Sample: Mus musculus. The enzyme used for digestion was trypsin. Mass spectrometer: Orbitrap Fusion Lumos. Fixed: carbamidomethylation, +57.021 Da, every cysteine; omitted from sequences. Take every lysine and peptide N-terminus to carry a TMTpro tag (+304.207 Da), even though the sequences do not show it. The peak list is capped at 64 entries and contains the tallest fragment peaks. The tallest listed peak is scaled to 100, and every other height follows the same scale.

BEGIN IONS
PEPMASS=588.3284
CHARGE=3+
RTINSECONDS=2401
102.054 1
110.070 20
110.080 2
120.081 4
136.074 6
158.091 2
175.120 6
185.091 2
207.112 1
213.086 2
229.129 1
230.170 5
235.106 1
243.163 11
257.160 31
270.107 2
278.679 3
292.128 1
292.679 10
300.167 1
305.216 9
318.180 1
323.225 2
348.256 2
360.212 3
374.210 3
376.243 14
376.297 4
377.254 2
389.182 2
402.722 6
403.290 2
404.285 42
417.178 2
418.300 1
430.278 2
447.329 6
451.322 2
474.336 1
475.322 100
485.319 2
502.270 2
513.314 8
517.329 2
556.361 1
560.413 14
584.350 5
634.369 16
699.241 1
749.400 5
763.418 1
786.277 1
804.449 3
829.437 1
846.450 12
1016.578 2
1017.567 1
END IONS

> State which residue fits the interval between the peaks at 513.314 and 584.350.
The gap comes to 71.036. The residue that fits is alanine (A), residue mass 71.037.

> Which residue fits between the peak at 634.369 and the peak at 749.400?
The spacing comes out at 115.031. That corresponds to aspartate (D), residue mass 115.027.

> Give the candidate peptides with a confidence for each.
AHAYGLPDGFLAAR, probability 99%

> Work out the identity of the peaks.
- immonium H, 110.070
- immonium F, 120.081
- immonium Y, 136.074
- y1-NH3, 158.091
- y1, 175.120
- y2-NH3, 229.129
- b2++, 257.160
- internal-AYG, 292.128
- b3++, 292.679
- y3-NH3, 300.167
- whole tag, 305.216
- internal-GFL, 318.180
- a1, 348.256
- b4++, 374.210
- b5++, 402.722
- internal-PDGF, 417.178
- y4, 430.278
- a2, 485.319
- b2, 513.314
- a3, 556.361
- b3, 584.350
- y6, 634.369
- y7, 749.400
- y8, 846.450

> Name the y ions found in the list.
y1, y4, y6, y7 and y8.